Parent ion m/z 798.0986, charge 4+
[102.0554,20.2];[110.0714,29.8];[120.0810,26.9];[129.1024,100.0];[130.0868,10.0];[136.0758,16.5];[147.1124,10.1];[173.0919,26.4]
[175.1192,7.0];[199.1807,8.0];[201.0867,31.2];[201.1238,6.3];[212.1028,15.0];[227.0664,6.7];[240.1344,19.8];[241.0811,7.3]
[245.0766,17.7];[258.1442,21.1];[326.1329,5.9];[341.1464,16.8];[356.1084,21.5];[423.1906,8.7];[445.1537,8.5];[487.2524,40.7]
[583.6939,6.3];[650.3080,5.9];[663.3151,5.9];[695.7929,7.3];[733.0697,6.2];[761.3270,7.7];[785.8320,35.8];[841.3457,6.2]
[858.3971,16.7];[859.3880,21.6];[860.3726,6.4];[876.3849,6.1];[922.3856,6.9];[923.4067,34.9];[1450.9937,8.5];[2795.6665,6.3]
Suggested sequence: KEEDLEDKNNFGAEPPHQN[Deamidated]GEC[Carbamidomethyl]YPNEK [uncertain, 50%]; KEEDLEDKNNFGAEPPHQ[Deamidated]NGEC[Carbamidomethyl]YPNEK [outside chance, 10%]
Too few site-determining ions to place the modification firmly.
Observed mass: 3188.365 Da
Explained peaks, taking the likeliest candidate: 129.1024 = y(1)-18 | 487.2524 = y(4) | 785.8320 = y(13)^2+ | 110.0714 = immonium H | 120.0810 = immonium F | 258.1442 = b(2) | 102.0554 = immonium E | 240.1344 = b(2)-18 | 341.1464 = internal PNE | 136.0758 = immonium Y | 147.1124 = y(1) | 130.0868 = y(1)-17 | 650.3080 = y(5)

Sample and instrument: This one is from Homo sapiens. Experimental condition: strain: HUVEC (primary human umbilical vein endothelial cells); material: endothelial cells; treatment: interleukin 1-beta; extract: cytoplasmic fraction; method: Q Exactive, data-dependent acquisition, label-free. Digestion was done with trypsin. The fragments were produced by HCD.